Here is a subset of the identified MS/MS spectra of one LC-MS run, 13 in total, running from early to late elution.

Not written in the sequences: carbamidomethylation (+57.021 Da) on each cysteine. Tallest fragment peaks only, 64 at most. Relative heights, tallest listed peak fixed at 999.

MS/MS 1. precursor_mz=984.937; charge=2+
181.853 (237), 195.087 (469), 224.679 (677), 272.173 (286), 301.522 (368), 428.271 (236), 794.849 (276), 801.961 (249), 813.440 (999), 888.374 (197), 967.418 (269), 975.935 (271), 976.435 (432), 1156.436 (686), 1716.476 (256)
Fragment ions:
| m/z | ion |
|---|---|
| 195.087 | b2+ |
| 272.173 | y2+ |
| 428.271 | y3+ |
| 794.849 | y14++ |
| 813.440 | y7+ |
| 975.935 | precursor-H2O++ |
| 976.435 | precursor-NH3++ |
| 1156.436 | b11+ |
Assignment: GHGEETTAEEDGAQERPR, probable, 90%
Bond coverage: 5 of 17
Order not fixed by the main ion series: G1-H2, G3-E4, E5-D11, G12-E15, P17-R18

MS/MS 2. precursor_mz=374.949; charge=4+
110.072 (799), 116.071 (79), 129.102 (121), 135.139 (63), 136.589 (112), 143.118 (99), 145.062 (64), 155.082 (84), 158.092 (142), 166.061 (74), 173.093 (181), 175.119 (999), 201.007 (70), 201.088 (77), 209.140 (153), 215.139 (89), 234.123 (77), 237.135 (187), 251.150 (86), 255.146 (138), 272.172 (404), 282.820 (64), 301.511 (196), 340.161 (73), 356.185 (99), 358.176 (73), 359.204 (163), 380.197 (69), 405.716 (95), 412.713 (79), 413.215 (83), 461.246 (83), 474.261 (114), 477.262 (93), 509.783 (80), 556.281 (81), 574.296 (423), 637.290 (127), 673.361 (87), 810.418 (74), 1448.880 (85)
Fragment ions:
| m/z | ion |
|---|---|
| 110.072 | immonium H |
| 136.589 | y2++ |
| 145.062 | GS internal |
| 158.092 | y1-NH3+ |
| 173.093 | a2+ |
| 175.119 | y1+ |
| 201.088 | b2+ |
| 209.140 | HV-CO internal |
| 237.135 | HV internal |
| 251.150 | LH internal |
| 255.146 | y2-NH3+ |
| 272.172 | y2+ |
| 359.204 | y3+ |
| 380.197 | b11+++ |
| 405.716 | y8++ |
| 412.713 | b7++ |
| 413.215 | y4-NH3+ |
| 556.281 | y6-H2O+ |
| 574.296 | y6+ |
| 673.361 | y7+ |
| 810.418 | y8+ |
Assignment: AELHVHHVGSASPR, confident, 99%
Bond coverage: 7 of 13
Protein's organism: Streptomyces peucetius
Order not fixed by the main ion series: A1-E2, L3-H6, G9-A11

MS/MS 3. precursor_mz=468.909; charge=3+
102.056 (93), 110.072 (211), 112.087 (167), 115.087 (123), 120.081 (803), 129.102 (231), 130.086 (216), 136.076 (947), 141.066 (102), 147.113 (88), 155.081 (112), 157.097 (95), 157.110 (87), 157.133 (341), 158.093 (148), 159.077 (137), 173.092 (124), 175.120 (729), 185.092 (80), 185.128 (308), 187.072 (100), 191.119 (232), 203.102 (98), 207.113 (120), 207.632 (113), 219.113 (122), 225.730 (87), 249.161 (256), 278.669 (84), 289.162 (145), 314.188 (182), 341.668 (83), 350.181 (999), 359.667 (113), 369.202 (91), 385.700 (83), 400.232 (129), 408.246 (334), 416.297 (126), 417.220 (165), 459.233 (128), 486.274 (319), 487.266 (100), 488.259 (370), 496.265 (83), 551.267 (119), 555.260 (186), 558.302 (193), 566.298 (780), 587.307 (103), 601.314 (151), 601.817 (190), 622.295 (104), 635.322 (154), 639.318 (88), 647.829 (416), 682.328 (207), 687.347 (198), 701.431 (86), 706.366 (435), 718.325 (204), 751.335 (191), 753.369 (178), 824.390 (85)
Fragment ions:
| m/z | ion |
|---|---|
| 102.056 | immonium E |
| 112.087 | immonium R-NH3 |
| 120.081 | immonium F |
| 157.110 | b2++ |
| 158.093 | y1-NH3+ |
| 175.120 | y1+ |
| 289.162 | y3+ |
| 341.668 | b6-NH3++ |
| 350.181 | b6++ |
| 385.700 | b7++ |
| 417.220 | y4+ |
| 459.233 | b8++ |
| 488.259 | y5+ |
| 496.265 | b4-NH3+ |
| 635.322 | y6+ |
| 682.328 | b6-NH3+ |
| 706.366 | y7+ |
| 753.369 | b7-NH3+ |
Assignment: RREAADAFAQGGR, confident, 99%
Bond coverage: 7 of 12
Protein's organism: Streptomyces peucetius
Order not fixed by the main ion series: E3-D6

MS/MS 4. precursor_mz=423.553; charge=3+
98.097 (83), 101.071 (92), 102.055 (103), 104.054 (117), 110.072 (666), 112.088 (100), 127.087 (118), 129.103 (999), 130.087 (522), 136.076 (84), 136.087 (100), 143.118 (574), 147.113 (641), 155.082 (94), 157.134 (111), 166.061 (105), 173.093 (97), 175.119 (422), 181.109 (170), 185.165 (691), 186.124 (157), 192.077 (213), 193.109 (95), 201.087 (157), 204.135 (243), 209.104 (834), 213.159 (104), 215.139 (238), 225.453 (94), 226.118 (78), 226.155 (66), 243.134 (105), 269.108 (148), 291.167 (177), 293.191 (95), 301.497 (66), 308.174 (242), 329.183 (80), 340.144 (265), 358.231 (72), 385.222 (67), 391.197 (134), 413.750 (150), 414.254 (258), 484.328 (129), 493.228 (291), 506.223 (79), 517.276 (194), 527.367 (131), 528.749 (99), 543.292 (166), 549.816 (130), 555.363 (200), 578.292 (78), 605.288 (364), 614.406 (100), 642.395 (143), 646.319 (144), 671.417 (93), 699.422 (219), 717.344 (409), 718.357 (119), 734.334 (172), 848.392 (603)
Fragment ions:
| m/z | ion |
|---|---|
| 101.071 | immonium Q |
| 102.055 | immonium E |
| 104.054 | immonium M |
| 110.072 | immonium H |
| 129.103 | y1-H2O+ |
| 130.087 | y1-NH3+ |
| 147.113 | y1+ |
| 185.165 | a2+ |
| 213.159 | b2+ |
| 308.174 | VAH internal |
| 329.183 | y3-NH3+ |
| 340.144 | AHM internal |
| 493.228 | y9++ |
| 517.276 | y5+ |
| 528.749 | y10++ |
| 578.292 | y11++ |
| 646.319 | y6+ |
| 717.344 | y7+ |
| 848.392 | y8+ |
Assignment: LVAHMAEGNQAK, confident, 99%
Bond coverage: 8 of 11
Order not fixed by the main ion series: G8-A11
Looks chimeric with: IEVDSER (2+), giving y1+ 175.119, b2+ 243.134, y3+ 391.197, y4+ 506.223, y5+ 605.288, y6+ 734.334

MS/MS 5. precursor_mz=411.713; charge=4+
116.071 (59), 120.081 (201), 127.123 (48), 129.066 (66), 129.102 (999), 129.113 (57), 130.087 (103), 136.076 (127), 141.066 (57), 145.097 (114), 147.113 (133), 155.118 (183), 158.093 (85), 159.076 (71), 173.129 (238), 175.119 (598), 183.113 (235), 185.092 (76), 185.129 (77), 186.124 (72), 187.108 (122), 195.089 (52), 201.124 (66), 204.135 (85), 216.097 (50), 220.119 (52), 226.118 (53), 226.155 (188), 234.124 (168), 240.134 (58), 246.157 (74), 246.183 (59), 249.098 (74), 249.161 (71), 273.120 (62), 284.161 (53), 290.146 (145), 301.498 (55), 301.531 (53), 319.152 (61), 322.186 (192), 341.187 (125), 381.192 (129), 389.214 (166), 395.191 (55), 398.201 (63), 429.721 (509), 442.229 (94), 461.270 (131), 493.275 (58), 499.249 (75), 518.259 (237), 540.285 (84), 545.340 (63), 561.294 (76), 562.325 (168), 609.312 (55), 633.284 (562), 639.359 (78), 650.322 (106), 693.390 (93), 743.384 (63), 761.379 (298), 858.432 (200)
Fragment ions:
| m/z | ion |
|---|---|
| 129.113 | immonium R |
| 158.093 | y1-NH3+ |
| 175.119 | y1+ |
| 186.124 | y3-H2O++ |
| 187.108 | a2+ |
| 381.192 | y7++ |
| 429.721 | y8++ |
| 442.229 | b5+ |
| 561.294 | y5+ |
| 761.379 | y7+ |
| 858.432 | y8+ |
Assignment: DVLGGSVSAPEAGDTIR, probable, 90%
Bond coverage: 5 of 16
Order not fixed by the main ion series: D1-G5, S6-A9, E11-A12, G13-I16

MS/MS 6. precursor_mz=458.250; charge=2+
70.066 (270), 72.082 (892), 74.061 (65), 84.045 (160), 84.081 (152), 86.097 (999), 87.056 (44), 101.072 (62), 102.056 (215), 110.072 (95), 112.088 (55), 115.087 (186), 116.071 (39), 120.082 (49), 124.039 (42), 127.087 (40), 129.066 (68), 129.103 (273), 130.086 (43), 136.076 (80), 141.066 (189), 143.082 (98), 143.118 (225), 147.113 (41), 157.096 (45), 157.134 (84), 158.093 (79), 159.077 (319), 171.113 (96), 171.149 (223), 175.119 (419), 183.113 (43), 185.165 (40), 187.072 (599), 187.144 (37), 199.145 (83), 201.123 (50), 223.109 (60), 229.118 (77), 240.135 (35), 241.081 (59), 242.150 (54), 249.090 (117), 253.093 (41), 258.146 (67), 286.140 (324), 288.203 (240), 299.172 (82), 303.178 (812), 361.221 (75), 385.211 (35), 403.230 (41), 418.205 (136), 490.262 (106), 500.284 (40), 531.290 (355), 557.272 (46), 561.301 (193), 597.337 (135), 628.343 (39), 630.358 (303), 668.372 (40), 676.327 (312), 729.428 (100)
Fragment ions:
| m/z | ion |
|---|---|
| 72.082 | immonium V |
| 84.045 | immonium E-H2O |
| 86.097 | immonium L/I |
| 101.072 | immonium Q |
| 102.056 | immonium E |
| 112.088 | immonium R-NH3 |
| 158.093 | y1-NH3+ |
| 159.077 | a2+ |
| 171.149 | VV-CO internal |
| 175.119 | y1+ |
| 187.072 | b2+ |
| 199.145 | VV internal |
| 201.123 | EV-CO internal |
| 229.118 | EV internal |
| 258.146 | a3+ |
| 286.140 | b3+ |
| 303.178 | y2+ |
| 385.211 | b4+ |
| 418.205 | y3+ |
| 531.290 | y4+ |
| 630.358 | y5+ |
| 729.428 | y6+ |
Assignment: GEVVIDQR, confident, 99%
Bond coverage: 6 of 7
Order not fixed by the main ion series: G1-E2

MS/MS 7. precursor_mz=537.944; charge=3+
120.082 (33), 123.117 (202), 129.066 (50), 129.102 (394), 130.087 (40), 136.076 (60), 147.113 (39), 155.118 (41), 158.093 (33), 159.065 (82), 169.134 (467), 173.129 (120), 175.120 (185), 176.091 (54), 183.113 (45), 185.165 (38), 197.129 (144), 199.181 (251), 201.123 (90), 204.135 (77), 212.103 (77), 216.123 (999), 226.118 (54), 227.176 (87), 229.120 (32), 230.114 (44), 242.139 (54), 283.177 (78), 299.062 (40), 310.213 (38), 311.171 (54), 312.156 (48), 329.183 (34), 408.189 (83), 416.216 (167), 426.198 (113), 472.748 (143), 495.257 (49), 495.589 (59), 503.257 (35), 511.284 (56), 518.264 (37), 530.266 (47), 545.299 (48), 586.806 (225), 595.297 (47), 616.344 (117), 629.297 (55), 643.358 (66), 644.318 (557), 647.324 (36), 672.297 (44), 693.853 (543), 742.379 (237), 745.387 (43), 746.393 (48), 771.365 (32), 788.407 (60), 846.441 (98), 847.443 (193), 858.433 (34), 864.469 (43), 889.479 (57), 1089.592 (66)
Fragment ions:
| m/z | ion |
|---|---|
| 129.066 | b2+ |
| 158.093 | y1-NH3+ |
| 175.120 | y1+ |
| 226.118 | b3+ |
| 312.156 | PVD internal |
| 472.748 | y8++ |
| 495.257 | y13+++ |
| 495.589 | y13+++ 13C |
| 503.257 | y4+ |
| 530.266 | y9++ |
| 586.806 | y10++ |
| 616.344 | y5+ |
| 644.318 | y11++ |
| 693.853 | y12++ |
| 742.379 | y13++ |
| 771.365 | y7-NH3+ |
Assignment: GAPVDLDRGDLAQER, confident, 99%
Bond coverage: 9 of 14
Protein's organism: Streptomyces peucetius
Order not fixed by the main ion series: G1-A2, R8-D10, A12-E14
Looks chimeric with: AGTVPVTVTEKDGALR (3+), giving b3+ 230.114, b4+ 329.183, y8+ 889.479, y10+ 1089.592

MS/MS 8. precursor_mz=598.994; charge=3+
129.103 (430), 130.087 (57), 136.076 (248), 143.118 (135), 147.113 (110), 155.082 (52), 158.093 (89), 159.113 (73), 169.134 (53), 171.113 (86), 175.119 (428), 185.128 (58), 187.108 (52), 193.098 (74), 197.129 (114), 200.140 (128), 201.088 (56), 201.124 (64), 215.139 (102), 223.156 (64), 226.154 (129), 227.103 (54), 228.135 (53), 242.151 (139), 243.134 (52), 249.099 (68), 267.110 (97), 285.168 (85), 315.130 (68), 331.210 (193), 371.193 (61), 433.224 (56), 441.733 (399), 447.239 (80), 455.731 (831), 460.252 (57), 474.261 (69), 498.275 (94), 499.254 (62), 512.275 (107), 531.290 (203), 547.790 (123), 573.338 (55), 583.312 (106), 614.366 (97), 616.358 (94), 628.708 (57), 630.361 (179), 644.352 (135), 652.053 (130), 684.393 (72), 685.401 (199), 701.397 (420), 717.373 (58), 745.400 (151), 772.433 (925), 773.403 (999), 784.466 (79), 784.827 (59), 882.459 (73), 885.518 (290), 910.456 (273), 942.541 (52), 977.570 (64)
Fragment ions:
| m/z | ion |
|---|---|
| 136.076 | immonium Y |
| 143.118 | AV-CO internal |
| 158.093 | y1-NH3+ |
| 171.113 | AV internal |
| 175.119 | y1+ |
| 185.128 | IA internal |
| 201.088 | AE internal |
| 242.151 | AAV internal |
| 249.099 | EH-H2O internal |
| 267.110 | EH internal |
| 285.168 | b3+ |
| 331.210 | y3+ |
| 371.193 | AVAE internal |
| 455.731 | b8++ |
| 460.252 | y4+ |
| 512.275 | b9++ |
| 531.290 | y5+ |
| 547.790 | b10++ |
| 583.312 | b11++ |
| 616.358 | a6+ |
| 630.361 | y6+ |
| 644.352 | b6+ |
| 701.397 | y7+ |
| 745.400 | a7+ |
| 772.433 | y8+ |
| 773.403 | b7+ |
| 882.459 | a8+ |
| 885.518 | y9+ |
| 910.456 | b8+ |
Assignment: AGRPYVEHIAAVAEGVR, confident, 99%
Bond coverage: 11 of 16
Order not fixed by the main ion series: A1-R3, P4-V6, G15-V16

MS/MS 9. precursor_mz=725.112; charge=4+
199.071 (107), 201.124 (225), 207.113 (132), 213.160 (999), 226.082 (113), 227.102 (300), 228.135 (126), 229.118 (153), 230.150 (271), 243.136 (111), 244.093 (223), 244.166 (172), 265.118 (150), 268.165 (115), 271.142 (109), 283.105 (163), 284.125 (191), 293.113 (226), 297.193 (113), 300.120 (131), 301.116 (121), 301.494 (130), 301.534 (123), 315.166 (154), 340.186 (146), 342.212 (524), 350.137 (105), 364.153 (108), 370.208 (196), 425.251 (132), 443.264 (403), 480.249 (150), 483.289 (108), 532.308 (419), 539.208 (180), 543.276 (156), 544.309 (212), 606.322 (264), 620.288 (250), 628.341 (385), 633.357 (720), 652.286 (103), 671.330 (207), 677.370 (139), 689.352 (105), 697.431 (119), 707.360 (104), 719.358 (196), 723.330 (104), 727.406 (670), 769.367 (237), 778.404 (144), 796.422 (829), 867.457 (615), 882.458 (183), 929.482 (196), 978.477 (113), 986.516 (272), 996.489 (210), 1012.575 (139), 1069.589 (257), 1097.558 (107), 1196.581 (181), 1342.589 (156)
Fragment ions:
| m/z | ion |
|---|---|
| 213.160 | b2+ |
| 283.105 | NEG-H2O internal |
| 284.125 | GPE internal |
| 301.116 | NEG internal |
| 315.166 | ADK internal |
| 340.186 | PEL internal |
| 342.212 | KGGV internal |
| 350.137 | EGY internal |
| 364.153 | YEA internal |
| 532.308 | y6+ |
| 543.276 | b6+ |
| 633.357 | y7+ |
| 769.367 | b8+ |
| 778.404 | y8-H2O+ |
| 796.422 | y8+ |
| 867.457 | y9+ |
| 882.458 | b9+ |
| 978.477 | y10-H2O+ |
| 996.489 | y10+ |
Assignment: IVESGGPELADKLENEGYEAYTKGGVTA, probable, 90%
Bond coverage: 9 of 27
Order not fixed by the main ion series: I1-V2, E3-G6, P7-E8, A10-Y18, K23-A28

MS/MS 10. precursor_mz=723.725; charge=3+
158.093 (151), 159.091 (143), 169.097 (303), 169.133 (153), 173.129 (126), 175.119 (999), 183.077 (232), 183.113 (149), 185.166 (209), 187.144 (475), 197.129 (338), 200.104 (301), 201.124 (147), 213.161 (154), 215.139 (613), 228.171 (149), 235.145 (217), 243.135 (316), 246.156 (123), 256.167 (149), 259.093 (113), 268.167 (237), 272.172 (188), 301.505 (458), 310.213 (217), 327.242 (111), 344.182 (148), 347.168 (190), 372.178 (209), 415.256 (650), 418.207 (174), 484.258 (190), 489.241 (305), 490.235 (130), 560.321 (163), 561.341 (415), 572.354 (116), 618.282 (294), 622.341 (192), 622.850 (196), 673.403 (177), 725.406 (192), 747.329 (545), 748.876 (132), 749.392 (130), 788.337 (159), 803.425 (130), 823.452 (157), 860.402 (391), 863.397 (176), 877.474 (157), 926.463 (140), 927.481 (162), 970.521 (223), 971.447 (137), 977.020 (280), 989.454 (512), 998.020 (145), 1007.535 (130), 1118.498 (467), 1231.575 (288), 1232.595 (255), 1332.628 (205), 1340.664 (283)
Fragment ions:
| m/z | ion |
|---|---|
| 158.093 | y1-NH3+ |
| 159.091 | immonium W |
| 175.119 | y1+ |
| 183.077 | b2-NH3+ |
| 200.104 | b2+ |
| 415.256 | y8++ |
| 560.321 | y6+ |
| 622.341 | y11++ |
| 673.403 | y7+ |
| 748.876 | b12++ |
| 877.474 | y15-NH3++ |
| 926.463 | b8+ |
| 977.020 | y17-NH3++ |
| 998.020 | b18++ |
| 1340.664 | b11+ |
Assignment: AQAQLEREWLDRLGTVAGR, probable, 90%
Bond coverage: 6 of 18
Protein's organism: Streptomyces peucetius
Order not fixed by the main ion series: A1-Q2, A3-E8, W9-D11, G14-G18

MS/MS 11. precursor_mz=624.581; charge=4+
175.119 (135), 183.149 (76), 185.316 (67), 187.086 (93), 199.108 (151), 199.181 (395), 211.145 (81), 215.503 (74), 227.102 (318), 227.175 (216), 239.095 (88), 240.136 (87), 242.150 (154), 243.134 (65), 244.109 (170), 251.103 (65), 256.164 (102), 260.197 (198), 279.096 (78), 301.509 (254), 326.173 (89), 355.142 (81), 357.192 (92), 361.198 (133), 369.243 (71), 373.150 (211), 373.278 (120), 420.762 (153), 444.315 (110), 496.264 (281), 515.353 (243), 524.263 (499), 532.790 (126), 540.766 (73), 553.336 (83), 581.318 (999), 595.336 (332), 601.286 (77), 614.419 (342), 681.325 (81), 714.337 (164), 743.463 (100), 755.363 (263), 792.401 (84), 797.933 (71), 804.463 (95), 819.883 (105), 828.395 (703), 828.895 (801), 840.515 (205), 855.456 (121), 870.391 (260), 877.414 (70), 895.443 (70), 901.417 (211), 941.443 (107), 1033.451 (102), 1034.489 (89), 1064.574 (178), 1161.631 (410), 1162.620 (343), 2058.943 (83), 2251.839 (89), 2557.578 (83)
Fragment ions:
| m/z | ion |
|---|---|
| 242.150 | VAA internal |
| 256.164 | AAL internal |
| 260.197 | y2+ |
| 361.198 | b3+ |
| 373.278 | y3+ |
| 420.762 | y8++ |
| 444.315 | y4+ |
| 496.264 | a4+ |
| 515.353 | y5+ |
| 524.263 | b4+ |
| 601.286 | b10++ |
| 614.419 | y6+ |
| 714.337 | b12++ |
| 743.463 | y7+ |
| 797.933 | y15++ |
| 819.883 | b14-NH3++ |
| 828.395 | b14++ |
| 828.895 | b14++ 13C |
| 840.515 | y8+ |
| 855.456 | y16++ |
| 901.417 | b7+ |
| 941.443 | b16++ |
Assignment: RGFYVYDSGRPELDPEVAALLK, confident, 99%
Bond coverage: 13 of 21
Order not fixed by the main ion series: R1-F3, V5-Y6, S8-R10, P11-E12, L13-D14, L21-K22

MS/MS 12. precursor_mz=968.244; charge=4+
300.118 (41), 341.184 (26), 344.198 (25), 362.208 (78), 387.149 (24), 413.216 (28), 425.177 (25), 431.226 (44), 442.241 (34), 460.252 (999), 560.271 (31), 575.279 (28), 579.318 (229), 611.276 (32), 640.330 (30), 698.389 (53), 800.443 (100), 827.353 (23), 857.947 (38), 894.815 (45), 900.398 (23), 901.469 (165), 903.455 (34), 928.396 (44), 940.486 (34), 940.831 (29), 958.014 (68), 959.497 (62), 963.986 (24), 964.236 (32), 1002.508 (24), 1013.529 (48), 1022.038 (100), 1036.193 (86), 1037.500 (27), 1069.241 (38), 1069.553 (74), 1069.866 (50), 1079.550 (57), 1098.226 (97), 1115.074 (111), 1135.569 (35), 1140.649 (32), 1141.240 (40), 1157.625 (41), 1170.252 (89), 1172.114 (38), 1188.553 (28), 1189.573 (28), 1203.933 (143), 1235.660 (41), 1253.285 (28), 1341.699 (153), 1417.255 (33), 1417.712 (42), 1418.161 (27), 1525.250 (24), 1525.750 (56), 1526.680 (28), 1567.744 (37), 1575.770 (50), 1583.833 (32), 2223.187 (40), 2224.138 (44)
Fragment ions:
| m/z | ion |
|---|---|
| 341.184 | PDK internal |
| 344.198 | b3-H2O+ |
| 362.208 | b3+ |
| 425.177 | TEGH internal |
| 431.226 | b4-H2O+ |
| 442.241 | y4-H2O+ |
| 460.252 | y4+ |
| 560.271 | b5-H2O+ |
| 575.279 | y5+ |
| 579.318 | y10++ |
| 640.330 | PDKIAD internal |
| 800.443 | y14++ |
| 857.947 | y15++ |
| 901.469 | y16++ |
| 940.486 | y25+++ |
| 958.014 | y17++ |
| 959.497 | y26+++ |
| 963.986 | precursor-NH3++++ |
| 964.236 | precursor-NH3++++ 13C |
| 1002.508 | y27+++ |
| 1013.529 | y18-NH3++ |
| 1022.038 | y18++ |
| 1036.193 | y28+++ |
| 1069.553 | y9-NH3+ |
| 1079.550 | y19++ |
| 1098.226 | y30+++ |
| 1115.074 | y20++ |
| 1141.240 | y31+++ |
| 1157.625 | y10+ |
| 1170.252 | y32+++ |
| 1188.553 | b11+ |
| 1203.933 | y33+++ |
| 1235.660 | y22++ |
| 1341.699 | y24++ |
| 1583.833 | b29++ |
Assignment: LFTSESVTEGHPDKIADQISDTILDALLREDPTSR, confident, 99%
Bond coverage: 21 of 34
Order not fixed by the main ion series: L1-F2, S6-V7, P12-D13, K14-I15, T22-D25, A26-R29, P32-R35

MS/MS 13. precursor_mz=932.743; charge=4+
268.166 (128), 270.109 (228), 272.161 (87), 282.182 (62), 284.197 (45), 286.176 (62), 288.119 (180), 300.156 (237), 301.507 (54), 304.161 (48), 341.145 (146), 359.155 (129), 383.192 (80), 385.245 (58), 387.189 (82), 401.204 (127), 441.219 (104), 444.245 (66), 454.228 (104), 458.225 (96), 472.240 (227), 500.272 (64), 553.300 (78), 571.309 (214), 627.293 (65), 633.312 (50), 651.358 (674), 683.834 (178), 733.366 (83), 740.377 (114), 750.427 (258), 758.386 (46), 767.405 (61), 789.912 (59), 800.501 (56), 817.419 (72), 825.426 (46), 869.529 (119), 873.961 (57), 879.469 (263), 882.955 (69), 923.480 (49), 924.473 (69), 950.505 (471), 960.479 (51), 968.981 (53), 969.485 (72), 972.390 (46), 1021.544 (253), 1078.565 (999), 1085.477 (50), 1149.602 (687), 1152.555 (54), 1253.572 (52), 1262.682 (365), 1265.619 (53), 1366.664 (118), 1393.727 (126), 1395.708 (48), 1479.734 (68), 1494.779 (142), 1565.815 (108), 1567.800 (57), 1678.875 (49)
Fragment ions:
| m/z | ion |
|---|---|
| 268.166 | LAT-H2O internal |
| 270.109 | ADT-H2O internal |
| 272.161 | a3+ |
| 282.182 | PLA internal |
| 284.197 | AVL internal |
| 286.176 | LAT internal |
| 288.119 | ADT internal |
| 300.156 | b3+ |
| 304.161 | y2+ |
| 359.155 | ADTA internal |
| 383.192 | b4-H2O+ |
| 385.245 | TAVL internal |
| 387.189 | DTAV internal |
| 401.204 | b4+ |
| 441.219 | y3+ |
| 444.245 | a5+ |
| 454.228 | b5-H2O+ |
| 472.240 | b5+ |
| 553.300 | b6-H2O+ |
| 571.309 | b6+ |
| 651.358 | y5+ |
| 750.427 | y6+ |
| 879.469 | y7+ |
| 950.505 | y8+ |
| 960.479 | b19-NH3++ |
| 968.981 | b19++ |
| 969.485 | b10-H2O+ |
| 1021.544 | y9+ |
| 1078.565 | y10+ |
| 1149.602 | y11+ |
| 1262.682 | y12+ |
| 1393.727 | y13+ |
| 1494.779 | y14+ |
| 1565.815 | y15+ |
Assignment: LADTAVLTSDNPRGEDPLAILATMLAGAAEVPIHER, confident, 99%
Bond coverage: 18 of 35
Protein's organism: Streptomyces peucetius
Order not fixed by the main ion series: L1-D3, L7-A19, P32-I33, E35-R36

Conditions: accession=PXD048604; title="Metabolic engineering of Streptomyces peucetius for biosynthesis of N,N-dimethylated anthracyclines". The sample material stems from Streptomyces peucetius subsp. caesius. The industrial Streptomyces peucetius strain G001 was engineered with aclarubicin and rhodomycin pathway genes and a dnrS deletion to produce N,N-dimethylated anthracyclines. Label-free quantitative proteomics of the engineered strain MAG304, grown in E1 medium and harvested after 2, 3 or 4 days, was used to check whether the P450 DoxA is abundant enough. Cleaved with trypsin. MS instrument: Q Exactive HF | fragmentation: HCD.